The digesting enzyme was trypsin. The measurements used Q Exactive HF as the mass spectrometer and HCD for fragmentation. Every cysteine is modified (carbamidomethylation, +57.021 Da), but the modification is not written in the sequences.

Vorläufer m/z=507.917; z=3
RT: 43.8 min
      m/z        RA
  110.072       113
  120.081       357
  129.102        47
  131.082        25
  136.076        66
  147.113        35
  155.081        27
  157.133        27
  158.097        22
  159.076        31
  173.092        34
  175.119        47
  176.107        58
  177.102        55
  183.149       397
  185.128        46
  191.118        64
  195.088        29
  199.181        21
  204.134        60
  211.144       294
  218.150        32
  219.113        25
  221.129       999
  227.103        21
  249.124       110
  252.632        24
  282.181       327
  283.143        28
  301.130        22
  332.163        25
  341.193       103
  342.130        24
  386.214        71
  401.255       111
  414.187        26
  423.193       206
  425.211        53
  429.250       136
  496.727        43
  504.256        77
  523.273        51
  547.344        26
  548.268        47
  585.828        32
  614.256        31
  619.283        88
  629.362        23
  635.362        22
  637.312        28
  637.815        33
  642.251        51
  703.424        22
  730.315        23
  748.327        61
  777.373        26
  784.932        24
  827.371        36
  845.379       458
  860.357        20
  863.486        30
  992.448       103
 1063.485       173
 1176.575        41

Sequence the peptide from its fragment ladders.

Precursor m/z 507.917 at 3+ works out to 1520.729 Da neutral mass.

y series | from C-terminus | start H2O + H+ (19.018):
y1 147.113: +128.095 = K
y2 204.134: +57.021 = G
y3 341.193: +137.059 = H
y4 504.256: +163.063 = Y
y5 619.283: +115.027 = D
y6 748.327: +129.044 = E
y7 845.379: +97.052 = P
y8 992.448: +147.069 = F
y9 1063.485: +71.037 = A
y10 1176.575: +113.090 = L/I
Last y ion to whole peptide (MH+): 345.16 = a gap, not read here

From these steps alone: (345.16 Da)LAFPEDYHGK. Read L as L or I.

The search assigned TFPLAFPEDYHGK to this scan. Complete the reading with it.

345.16: TFP, 345.169 by calculation
The whole peptide comes to 1520.730 Da, against 1520.729 measured.

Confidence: 99%
Ion assignments:
y1 147.113
y2 204.134
y3 341.193
y4 504.256
y4^2 252.632
y5 619.283
y6 748.327
y7 845.379
y7^2 423.193
y8 992.448
y8^2 496.727
y9 1063.485
y10 1176.575
y11^2 637.312
y11^3 425.211
b2 249.124
y1-H2O 129.102
y6-H2O 730.315
y7-H2O 827.371
y7-H2O^2 414.187
a2 221.129
LA-CO internal 157.133
PL-CO internal 183.149
LA internal 185.128
AF-CO internal 191.118
HG internal 195.088
PL internal 211.144
AF internal 219.113
PE internal 227.103
PLA internal 282.181
YH internal 301.130
PED internal 342.130
FPLA internal 429.250
PEDYH internal 642.251
imm H 110.072
imm F 120.081
imm Y 136.076
y11^2 M+1 637.815